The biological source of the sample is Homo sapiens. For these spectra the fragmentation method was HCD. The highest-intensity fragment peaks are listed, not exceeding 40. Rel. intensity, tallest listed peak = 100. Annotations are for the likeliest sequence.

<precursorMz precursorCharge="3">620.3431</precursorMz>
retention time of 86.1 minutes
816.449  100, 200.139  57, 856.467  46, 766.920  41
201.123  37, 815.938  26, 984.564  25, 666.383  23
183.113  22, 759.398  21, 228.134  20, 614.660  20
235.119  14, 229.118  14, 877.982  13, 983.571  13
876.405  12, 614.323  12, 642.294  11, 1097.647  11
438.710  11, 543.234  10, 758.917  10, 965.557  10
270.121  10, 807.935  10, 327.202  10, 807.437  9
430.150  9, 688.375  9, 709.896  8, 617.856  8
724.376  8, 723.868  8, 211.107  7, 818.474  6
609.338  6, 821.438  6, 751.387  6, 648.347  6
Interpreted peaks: 688.375 -> y5; 856.467 -> y7 +PA; 984.564 -> y8 +K; 1097.647 -> y9 +L; 617.856 -> y10^2 +H; 666.383 -> y11^2 +P; 709.896 -> y12^2 +S; 766.920 -> y13^2 +N; 816.449 -> y14^2 +V; 228.134 -> b2 +NL; 327.202 -> b3 +V; 609.338 -> y10-17^2; 807.935 -> y14-17^2; 211.107 -> b2-17; 200.139 -> a2; 201.123 -> internal LD-28; 229.118 -> internal LD; 235.119 -> internal PH
Putative peptide: NLVNSPHLKPAWVLDR (prob. 90%)
Mods: none; Formula: C85H135N25O22; Calculated mass: 1858.0214 Da; Share of listed intensity explained: 63%; Taxon: Homo sapiens; Measured neutral mass: 1858.007 Da; Stretches of unproven order: N1-L2, P10-A11, W12-R16